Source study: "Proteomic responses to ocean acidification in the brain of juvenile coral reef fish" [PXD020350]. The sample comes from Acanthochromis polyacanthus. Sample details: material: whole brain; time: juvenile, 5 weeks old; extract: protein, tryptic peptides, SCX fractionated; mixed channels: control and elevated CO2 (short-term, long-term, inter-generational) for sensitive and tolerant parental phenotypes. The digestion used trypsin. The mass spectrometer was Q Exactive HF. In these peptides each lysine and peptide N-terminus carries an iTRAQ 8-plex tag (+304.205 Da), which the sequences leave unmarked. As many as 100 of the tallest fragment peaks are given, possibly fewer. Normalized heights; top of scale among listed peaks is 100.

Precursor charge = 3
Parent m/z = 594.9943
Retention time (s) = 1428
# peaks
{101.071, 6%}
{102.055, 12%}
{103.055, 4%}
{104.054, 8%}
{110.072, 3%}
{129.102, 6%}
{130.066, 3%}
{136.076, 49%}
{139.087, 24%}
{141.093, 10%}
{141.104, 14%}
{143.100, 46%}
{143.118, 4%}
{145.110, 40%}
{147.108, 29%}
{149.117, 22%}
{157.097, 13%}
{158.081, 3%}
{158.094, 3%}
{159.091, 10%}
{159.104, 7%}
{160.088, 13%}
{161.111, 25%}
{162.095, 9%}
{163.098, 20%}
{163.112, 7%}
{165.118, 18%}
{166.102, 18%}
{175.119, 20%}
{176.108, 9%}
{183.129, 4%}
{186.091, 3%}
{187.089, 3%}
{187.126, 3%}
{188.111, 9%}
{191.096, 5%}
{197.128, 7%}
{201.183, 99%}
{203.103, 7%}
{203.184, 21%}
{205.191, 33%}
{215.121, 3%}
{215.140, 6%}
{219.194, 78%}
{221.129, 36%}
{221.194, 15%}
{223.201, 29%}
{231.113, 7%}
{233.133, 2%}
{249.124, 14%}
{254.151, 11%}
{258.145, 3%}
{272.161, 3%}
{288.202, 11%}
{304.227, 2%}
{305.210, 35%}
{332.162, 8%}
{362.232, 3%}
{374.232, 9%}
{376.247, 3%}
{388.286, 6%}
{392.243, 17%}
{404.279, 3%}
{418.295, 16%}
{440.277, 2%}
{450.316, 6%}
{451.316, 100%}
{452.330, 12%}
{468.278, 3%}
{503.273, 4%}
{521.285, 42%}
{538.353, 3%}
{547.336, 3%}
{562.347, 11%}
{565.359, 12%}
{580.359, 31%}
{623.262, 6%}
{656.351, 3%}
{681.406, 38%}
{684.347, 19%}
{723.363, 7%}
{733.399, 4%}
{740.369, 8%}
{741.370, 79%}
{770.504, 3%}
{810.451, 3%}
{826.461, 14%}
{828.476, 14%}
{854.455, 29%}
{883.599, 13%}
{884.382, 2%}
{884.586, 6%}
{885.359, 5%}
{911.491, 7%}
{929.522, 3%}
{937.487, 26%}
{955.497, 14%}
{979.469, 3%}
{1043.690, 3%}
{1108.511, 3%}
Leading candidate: SEYGLTFTEK
Match confidence: 0.99
Modifications: only the fixed ones
Precursor error: -2.8 ppm
Intensity explained: 37%
Protein's organism: Acanthochromis polyacanthus
Order taken from the database: none
Assignments:
y1	451.316
y2	580.359
y3	681.406
y4	828.476
y5	929.522
b1	392.243
b2	521.285
b3	684.347
b4	741.370
b5	854.455
b6	955.497
y2-H2O	562.347
b2-H2O	503.273
b4-H2O	723.363
b6-H2O	937.487
a3	656.351
a5	826.461
int. GLT-H2O	254.151
int. GLT	272.161
immonium E	102.055
immonium Y	136.076
tag ion	305.210